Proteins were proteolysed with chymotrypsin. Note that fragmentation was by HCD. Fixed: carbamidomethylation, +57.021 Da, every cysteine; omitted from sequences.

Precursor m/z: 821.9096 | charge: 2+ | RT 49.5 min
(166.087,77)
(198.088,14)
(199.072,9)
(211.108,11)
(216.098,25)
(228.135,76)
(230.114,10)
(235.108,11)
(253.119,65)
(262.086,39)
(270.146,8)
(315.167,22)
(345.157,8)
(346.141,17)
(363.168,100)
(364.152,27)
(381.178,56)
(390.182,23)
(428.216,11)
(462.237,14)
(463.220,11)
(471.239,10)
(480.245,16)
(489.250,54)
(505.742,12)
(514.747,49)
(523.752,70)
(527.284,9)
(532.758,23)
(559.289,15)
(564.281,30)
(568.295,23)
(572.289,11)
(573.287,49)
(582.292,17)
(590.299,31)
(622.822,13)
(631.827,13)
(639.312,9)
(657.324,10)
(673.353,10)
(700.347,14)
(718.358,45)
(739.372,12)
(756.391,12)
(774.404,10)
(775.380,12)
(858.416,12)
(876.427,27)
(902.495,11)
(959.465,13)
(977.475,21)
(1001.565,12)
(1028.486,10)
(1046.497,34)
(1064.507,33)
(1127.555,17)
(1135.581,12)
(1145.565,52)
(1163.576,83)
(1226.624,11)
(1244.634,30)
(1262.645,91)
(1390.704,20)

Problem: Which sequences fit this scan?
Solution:
1. TCKVTQGTTSVVQSF, secure, 99%

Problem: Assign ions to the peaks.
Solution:
- y1, 166.087
- QS-H2O internal, 198.088
- QS internal, 216.098
- VQ internal, 228.135
- TQ internal, 230.114
- y2-H2O, 235.108
- y2, 253.119
- b2, 262.086
- VQS internal, 315.167
- y3-H2O, 363.168
- y3-NH3, 364.152
- y3, 381.178
- b3, 390.182
- y4-H2O, 462.237
- y4-NH3, 463.220
- b4-H2O, 471.239
- y4, 480.245
- b4, 489.250
- b10-H2O^2, 523.752
- b10^2, 532.758
- b5-H2O, 572.289
- b11-H2O^2, 573.287
- b11^2, 582.292
- b5, 590.299
- b12-H2O^2, 622.822
- b12^2, 631.827
- b6-H2O, 700.347
- b6, 718.358
- b14^2, 739.372
- b7, 775.380
- b8-H2O, 858.416
- b8, 876.427
- b9-H2O, 959.465
- b9, 977.475
- b10-H2O, 1046.497
- b10, 1064.507
- a11, 1135.581
- b11-H2O, 1145.565
- b11, 1163.576
- b12-H2O, 1244.634
- b12, 1262.645
- b13, 1390.704

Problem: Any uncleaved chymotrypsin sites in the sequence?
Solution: Count: 0.

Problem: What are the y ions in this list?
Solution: y1, y2, y3 and y4.

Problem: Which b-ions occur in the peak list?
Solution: b2, b3, b4, b5, b6, b7, b8, b9, b10, b11, b12, b13 and b14.